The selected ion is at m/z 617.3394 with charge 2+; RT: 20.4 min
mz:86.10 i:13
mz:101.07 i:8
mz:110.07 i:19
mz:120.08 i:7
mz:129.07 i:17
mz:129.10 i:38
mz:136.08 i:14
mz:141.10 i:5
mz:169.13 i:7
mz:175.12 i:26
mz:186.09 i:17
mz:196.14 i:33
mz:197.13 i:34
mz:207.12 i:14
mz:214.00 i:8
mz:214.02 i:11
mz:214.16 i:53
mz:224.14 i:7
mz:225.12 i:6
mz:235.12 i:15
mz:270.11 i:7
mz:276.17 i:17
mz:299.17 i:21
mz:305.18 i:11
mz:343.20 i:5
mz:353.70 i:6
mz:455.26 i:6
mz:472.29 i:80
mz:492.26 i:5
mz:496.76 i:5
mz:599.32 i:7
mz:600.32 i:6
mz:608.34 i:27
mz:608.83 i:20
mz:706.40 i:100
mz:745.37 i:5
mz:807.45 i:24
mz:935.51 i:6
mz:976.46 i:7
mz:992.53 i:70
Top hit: QIGQTPHPVTR
Probability: 0.99
PTMs: none
Calculated monoisotopic mass: 1232.6626 Da
Precursor error: +1.4 ppm
Bond coverage: 8 of 10
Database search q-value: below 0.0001
From protein: Microtubule-associated protein futsch (DPMN_103399, A0A9D4H9P8)
Residues: 322-332
Neutral mass: 1232.664 Da
Ions assigned: 706.40 is y6, 472.29 is y4, 992.53 is y9, 214.16 is a2, 197.13 is int(PV), 608.34 is precursor-H2O++, 175.12 is y1, 807.45 is y7, 299.17 is b3, 608.83 is precursor-NH3++, 110.07 is H immonium, 186.09 is int(GQ), 276.17 is y2, 235.12 is int(PH), 207.12 is int(PH-CO), 86.10 is L/I immonium, 305.18 is y5++, 101.07 is a1, 169.13 is int(PV-CO), 224.14 is b2-H2O, 455.26 is y4-NH3, 225.12 is b2-NH3, 935.51 is y8, 353.70 is y6++, 496.76 is y9++, 745.37 is b7-NH3

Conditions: Organism(s): Dreissena polymorpha. Cleaved with trypsin. MS used: Q Exactive HF.